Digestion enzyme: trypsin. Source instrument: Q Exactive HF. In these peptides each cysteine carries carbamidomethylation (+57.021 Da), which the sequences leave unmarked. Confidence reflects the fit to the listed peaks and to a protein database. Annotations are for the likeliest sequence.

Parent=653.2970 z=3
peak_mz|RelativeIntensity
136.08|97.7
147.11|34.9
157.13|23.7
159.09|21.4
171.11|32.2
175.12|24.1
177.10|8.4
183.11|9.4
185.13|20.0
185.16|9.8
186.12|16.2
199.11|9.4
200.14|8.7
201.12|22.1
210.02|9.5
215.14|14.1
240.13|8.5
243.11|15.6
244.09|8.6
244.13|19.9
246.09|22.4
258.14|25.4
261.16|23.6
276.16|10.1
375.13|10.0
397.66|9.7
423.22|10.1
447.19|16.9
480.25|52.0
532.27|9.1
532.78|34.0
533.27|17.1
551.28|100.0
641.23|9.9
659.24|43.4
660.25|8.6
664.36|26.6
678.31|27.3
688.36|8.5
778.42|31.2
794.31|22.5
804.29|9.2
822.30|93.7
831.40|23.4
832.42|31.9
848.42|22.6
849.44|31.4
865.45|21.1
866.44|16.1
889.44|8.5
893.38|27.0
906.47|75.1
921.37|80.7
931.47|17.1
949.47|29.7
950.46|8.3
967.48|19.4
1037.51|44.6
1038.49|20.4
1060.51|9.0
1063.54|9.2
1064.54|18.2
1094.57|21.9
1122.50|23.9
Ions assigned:
147.11: y1 +K
276.16: y2 +E
423.22: y3 +F
480.25: y4 +G
551.28: y5 +A
664.36: y6 +I
778.42: y7 +N
849.44: y8 +A
906.47: y9 +G
1037.51: y10 +M
659.24: b6
822.30: b7 +Y
921.37: b8 +V
258.14: y2-H2O
533.27: y5-H2O
832.42: y8-NH3
889.44: y9-NH3
641.23: b6-H2O
804.29: b7-H2O
794.31: a7
893.38: a8
157.13: int. IA-CO
185.13: int. IA
243.11: int. GAN
136.08: imm Y
Peptide call: YGHEGDYVMGANIAGFEK
P(correct): 99%
Modifications: none | Precursor mass error: +0.8 ppm | Bonds covered: 12 of 17